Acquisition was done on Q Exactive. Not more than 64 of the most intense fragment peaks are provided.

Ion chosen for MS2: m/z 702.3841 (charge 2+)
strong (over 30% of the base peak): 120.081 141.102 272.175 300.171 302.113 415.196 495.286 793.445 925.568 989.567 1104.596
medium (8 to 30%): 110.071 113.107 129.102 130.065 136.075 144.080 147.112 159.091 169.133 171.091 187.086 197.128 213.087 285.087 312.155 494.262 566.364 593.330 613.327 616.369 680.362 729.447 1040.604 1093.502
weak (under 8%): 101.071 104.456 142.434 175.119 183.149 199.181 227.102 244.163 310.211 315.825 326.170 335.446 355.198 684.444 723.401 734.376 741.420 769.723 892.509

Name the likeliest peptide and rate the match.
IWDPVLSVM(+15.99)TVK, 0.99

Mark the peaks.
mz,ion
989.567,y9
1104.596,y10
272.175,a2
300.171,b2
415.196,b3
925.568,y9-CH4SO
793.445,y7
495.286,y9++
302.113,int. WD
1040.604,y10-CH4SO
169.133,int. PV-CO
197.128,int. PV
159.091,W immonium
680.362,y6
129.102,y1-H2O
494.262,y4
593.330,y5
312.155,int. DPV
729.447,y7-CH4SO
147.112,y1
213.087,int. DP
616.369,y6-CH4SO
310.211,int. PVL
892.509,y8

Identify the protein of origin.
Stomatin-like protein 1 (STOML1, Q9UBI4), residues 149 to 160.

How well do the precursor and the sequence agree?
The theoretical m/z is 702.3838, which gives an error of +0.4 ppm.